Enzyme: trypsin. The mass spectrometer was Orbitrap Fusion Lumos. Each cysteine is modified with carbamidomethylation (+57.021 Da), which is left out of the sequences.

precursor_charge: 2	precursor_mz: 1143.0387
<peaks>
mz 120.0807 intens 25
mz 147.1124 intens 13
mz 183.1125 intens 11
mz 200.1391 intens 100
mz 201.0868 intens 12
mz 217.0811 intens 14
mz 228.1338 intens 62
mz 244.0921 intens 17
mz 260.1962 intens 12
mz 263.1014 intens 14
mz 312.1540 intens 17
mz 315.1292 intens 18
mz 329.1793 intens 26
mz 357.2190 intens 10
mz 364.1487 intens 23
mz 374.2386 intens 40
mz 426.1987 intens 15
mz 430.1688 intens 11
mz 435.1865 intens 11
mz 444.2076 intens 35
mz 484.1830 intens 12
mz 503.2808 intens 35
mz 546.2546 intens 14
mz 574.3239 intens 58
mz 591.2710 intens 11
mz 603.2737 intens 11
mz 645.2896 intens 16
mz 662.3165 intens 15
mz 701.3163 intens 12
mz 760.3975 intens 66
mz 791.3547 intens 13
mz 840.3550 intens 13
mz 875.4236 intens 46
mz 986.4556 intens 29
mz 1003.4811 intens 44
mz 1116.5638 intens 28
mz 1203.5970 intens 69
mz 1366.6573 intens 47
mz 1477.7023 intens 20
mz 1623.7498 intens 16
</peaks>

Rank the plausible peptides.
NLTDFAEQYSIQDWAENLK [99%]

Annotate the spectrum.
immonium F (120.0807) | y1 (147.1124) | a2 (200.1391) | internal AE (201.0868) | internal TD (217.0811) | b2 (228.1338) | internal QD (244.0921) | y2 (260.1962) | internal DF (263.1014) | b3-NH3 (312.1540) | internal AEN (315.1292) | b3 (329.1793) | internal TDF (364.1487) | y3 (374.2386) | b4-H2O (426.1987) | internal QDW (430.1688) | internal TDFA (435.1865) | b4 (444.2076) | y4 (503.2808) | y5 (574.3239) | b5 (591.2710) | b6-NH3 (645.2896) | b6 (662.3165) | y6 (760.3975) | b7 (791.3547) | y7 (875.4236) | y8-NH3 (986.4556) | y8 (1003.4811) | y9 (1116.5638) | y10 (1203.5970) | y11 (1366.6573) | y12-NH3 (1477.7023) | y13 (1623.7498)

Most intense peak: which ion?
For m/z 200.1391, the assignment is a2: the first 2 residues (NL), charge 1+, minus CO.